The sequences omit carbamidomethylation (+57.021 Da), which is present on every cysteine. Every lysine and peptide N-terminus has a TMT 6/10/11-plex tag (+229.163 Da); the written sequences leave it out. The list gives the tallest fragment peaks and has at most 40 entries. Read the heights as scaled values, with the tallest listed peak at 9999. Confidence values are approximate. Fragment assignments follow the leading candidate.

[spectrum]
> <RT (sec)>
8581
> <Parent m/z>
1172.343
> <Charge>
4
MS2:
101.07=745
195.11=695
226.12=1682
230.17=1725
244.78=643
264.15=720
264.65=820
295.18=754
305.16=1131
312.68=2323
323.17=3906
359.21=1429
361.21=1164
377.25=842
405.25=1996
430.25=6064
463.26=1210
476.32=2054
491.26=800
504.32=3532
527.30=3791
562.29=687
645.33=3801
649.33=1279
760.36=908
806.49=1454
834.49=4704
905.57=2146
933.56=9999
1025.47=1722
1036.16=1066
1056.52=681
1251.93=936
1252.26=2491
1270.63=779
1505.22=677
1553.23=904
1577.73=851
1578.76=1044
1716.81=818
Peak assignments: 101.07 imm(Q) | 195.11 int(PP) | 226.12 int(PQ) | 230.17 cleaved tag | 323.17 y6^2+ | 359.21 b1 | 405.25 int(PPPL) | 430.25 b2 | 491.26 int(PPQPA) | 504.32 int(PPPLV) | 527.30 b3 | 562.29 int(PPQPAA) | 645.33 y6 | 760.36 y7 | 806.49 a6 | 834.49 b6 | 905.57 a7 | 933.56 b7 | 1025.47 y18^2+ | 1251.93 y32^3+ | 1252.26 y32^3+ 13C | 1553.23 y25^2+
Best match: EAPPPLVPPQPAASPPEEDKMPPYDEQTQAFIDAAQEAR
Confidence: probable
Modifications: only the fixed ones | Chemical formula: C203[13C]8H323N49[15N]2O67S | Cleavages seen: 9 of 38 | From protein: Glucosidase 2 subunit beta (PRKCSH, A0ABI7ZR54) | Protein positions: 370-408 | Species: Felis catus | Observed mass: 4685.343 Da | Residues the ladder does not order: P4-L6, P8-S14, P15-M21, P22-I32, A34-R39

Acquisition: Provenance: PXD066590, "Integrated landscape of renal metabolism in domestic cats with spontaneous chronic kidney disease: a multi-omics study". The sample derives from Felis catus. Sample conditions: material: kidney cortex. The protein sample was treated with trypsin for digestion. Acquisition was done on Orbitrap Fusion Lumos.